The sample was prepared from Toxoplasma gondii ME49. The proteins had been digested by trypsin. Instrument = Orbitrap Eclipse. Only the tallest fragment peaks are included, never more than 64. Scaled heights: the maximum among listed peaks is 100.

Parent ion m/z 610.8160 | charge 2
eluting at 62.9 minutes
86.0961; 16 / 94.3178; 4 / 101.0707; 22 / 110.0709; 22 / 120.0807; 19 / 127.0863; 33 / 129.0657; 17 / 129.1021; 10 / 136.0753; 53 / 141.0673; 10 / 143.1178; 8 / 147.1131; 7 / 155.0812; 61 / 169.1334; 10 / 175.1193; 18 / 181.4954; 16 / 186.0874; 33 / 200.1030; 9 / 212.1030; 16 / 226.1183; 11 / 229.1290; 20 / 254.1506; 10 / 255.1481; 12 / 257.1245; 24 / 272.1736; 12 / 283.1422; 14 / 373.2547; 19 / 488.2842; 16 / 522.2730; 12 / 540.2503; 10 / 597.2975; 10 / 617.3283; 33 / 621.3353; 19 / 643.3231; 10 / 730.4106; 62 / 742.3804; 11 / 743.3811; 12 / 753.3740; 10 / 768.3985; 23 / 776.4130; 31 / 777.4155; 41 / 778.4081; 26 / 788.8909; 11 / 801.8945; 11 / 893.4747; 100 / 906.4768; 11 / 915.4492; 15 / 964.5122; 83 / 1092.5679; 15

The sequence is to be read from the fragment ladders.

Precursor (2+) at m/z 610.8160: neutral mass 1219.617 Da.

y ions read from the C-terminal end; the starting point is water plus a proton (19.018):
y1 175.1193: +156.1015 = R
y3 373.2547: +198.1354 = maybe V + V
y4 488.2842: +115.0295 = D
y5 617.3283: +129.0441 = E
y6 730.4106: +113.0823 = L/I
y7 893.4747: +163.0641 = Y
y8 964.5122: +71.0375 = A
y ion 1092.5679: +128.0557 = a gap that may be Q, or A + G (this step gives no order)
Gap from the last y ion to MH+: 128.06 = a gap that may be Q, or A + G (this step gives no order)

Start at 1.007 (a proton) and follow the b series from the N-terminus:
b ion 129.0657: +128.0584 = a gap that may be Q, or A + G (this step gives no order)
b ion 186.0874: +57.0217 = G
b ion 257.1245: +71.0371 = A

These steps get as far as [128.0584 Da]GAAYLED[198.1354 Da]R, leaving the gaps open. I and L are not distinguished.

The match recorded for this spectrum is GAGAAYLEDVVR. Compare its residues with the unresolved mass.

Gap 128.0584 -> GA (128.059)
Gap 198.1354 -> VV (198.137)
Calculated mass 1219.620 Da; observed 1219.617 Da.

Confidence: 99%
Identified fragments:
175.1193,y1+
373.2547,y3+
488.2842,y4+
617.3283,y5+
730.4106,y6+
893.4747,y7+
964.5122,y8+
1092.5679,y10+
129.0657,b2+
186.0874,b3+
257.1245,b4+
101.0707,a2+
229.1290,a4+
200.1030,AGA internal
86.0961,imm(L/I)
136.0753,imm(Y)